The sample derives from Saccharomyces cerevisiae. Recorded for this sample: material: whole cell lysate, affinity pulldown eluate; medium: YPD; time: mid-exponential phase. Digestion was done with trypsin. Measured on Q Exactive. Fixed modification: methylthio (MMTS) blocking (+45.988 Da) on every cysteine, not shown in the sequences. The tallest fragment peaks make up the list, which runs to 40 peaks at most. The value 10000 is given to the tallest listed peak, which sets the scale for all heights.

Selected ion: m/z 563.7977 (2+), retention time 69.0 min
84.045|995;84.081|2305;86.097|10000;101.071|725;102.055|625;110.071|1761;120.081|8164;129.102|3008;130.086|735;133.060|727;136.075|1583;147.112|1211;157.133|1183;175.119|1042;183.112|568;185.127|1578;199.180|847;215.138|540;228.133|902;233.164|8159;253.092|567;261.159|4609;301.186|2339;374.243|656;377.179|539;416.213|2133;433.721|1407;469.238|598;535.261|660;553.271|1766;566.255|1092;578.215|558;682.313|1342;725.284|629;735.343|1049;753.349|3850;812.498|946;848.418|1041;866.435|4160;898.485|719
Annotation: 147.112 is y1 +K; 301.186 is y3 +GP; 416.213 is y4 +N[+0.9840]; 553.271 is y5 +H; 682.313 is y6 +E; 753.349 is y7 +A; 377.179 is y7^2; 866.435 is y8 +L; 433.721 is y8^2; 261.159 is b2 +FL; 374.243 is b3 +L; 129.102 is y1-18; 130.086 is y1-17; 735.343 is y7-18; 848.418 is y8-18; 233.164 is a2; 157.133 is int LA-28; 185.127 is int LA; 253.092 is int HN[+0.9840]; 84.045 is Imm-E-18; 84.081 is Imm-K-17; 86.097 is Imm-L/I; 102.055 is Imm-E; 110.071 is Imm-H; 120.081 is Imm-F
Potential peptides:
1. FLLAEHN[+0.9840]GPK (prob. 0.99)
Formula: C52H79N13O15
Calculated monoisotopic mass: 1125.5819 Da
Error: -0.9 ppm
Explained intensity: 84%
Backbone bonds with an ion: 7 of 9
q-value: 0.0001
Organism: Saccharomyces cerevisiae